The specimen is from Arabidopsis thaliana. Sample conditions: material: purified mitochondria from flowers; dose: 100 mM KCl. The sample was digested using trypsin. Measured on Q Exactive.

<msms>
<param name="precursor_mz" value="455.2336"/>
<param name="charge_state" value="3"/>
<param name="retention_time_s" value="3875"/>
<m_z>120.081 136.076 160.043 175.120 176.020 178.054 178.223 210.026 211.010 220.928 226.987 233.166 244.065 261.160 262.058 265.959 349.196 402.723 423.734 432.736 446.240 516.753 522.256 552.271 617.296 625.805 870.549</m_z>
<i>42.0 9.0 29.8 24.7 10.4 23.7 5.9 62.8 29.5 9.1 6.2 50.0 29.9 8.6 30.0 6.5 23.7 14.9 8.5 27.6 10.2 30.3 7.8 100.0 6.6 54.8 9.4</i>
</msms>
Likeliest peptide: IFAYGDTQRHR
Assignment confidence: confident
Alternatives: nothing close
Chemical formula: C60H90N20O17; Calculated mass: 1362.6793 Da; Share of listed intensity explained: 37%; Cleavages seen: 5 of 10; Residues whose order the peaks leave open: Y4-D6, T7-H10
Ions assigned: 120.081 (immonium F), 136.076 (immonium Y), 175.120 (y1), 233.166 (a2), 261.160 (b2), 349.196 (y5(2+)), 516.753 (y8(2+)), 617.296 (y10-NH3(2+)), 625.805 (y10(2+))